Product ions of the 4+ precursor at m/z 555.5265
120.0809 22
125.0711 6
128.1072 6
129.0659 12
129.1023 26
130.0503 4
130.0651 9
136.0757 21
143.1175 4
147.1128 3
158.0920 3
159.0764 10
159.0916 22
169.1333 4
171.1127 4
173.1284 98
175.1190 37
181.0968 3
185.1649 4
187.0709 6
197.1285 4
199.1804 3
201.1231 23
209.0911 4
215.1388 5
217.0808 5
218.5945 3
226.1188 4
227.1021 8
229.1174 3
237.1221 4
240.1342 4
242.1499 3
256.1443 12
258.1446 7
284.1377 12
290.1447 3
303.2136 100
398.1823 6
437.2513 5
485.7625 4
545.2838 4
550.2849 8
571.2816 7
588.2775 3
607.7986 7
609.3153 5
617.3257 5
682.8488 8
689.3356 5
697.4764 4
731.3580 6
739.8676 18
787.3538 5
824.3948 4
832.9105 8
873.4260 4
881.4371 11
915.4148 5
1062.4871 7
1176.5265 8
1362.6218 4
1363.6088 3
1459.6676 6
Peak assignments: 175.12 is y(1) +R, 303.21 is y(2) +K, 437.25 is y(7)^2+, 545.28 is y(9)^2+ +TD, 609.32 is y(10)^2+ +Q, 682.85 is y(11)^2+ +F, 739.87 is y(12)^2+ +N, 832.91 is y(13)^2+ +W, 881.44 is y(14)^2+ +P, 201.12 is b(2) +SL, 258.14 is b(3) +G, 158.09 is y(1)-NH3, 731.36 is y(12)-NH3^2+, 824.39 is y(13)-NH3^2+, 240.13 is b(3)-H2O, 173.13 is a(2), 129.07 is GA internal, 143.12 is LG-CO internal, 159.08 is EG-CO internal, 171.11 is LG internal, 187.07 is EG internal, 209.09 is EP-H2O internal, 217.08 is TD internal, 227.10 is EP internal, 229.12 is LD internal, 242.15 is LGA internal, 256.14 is PW-CO internal, 284.14 is PW internal, 398.18 is PWN internal, 120.08 is imm. F, 159.09 is imm. W
Putative peptide: SLGAEPWNFQTDREGLDKR
Certainty: 0.99
PTMs: none
Formula: C96H147N29O32
Calculated monoisotopic mass: 2218.0767 Da
Backbone bonds with an ion: 11 of 18
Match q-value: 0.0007
Order not fixed by the main ion series: S1-L2, A4-E5, T11-D12, R13-D17

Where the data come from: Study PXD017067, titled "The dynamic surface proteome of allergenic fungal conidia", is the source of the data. Recorded for this sample: organism: Alternaria alternata; material: resting conidia. Proteins were subjected to digestion with trypsin. MS used: Q Exactive.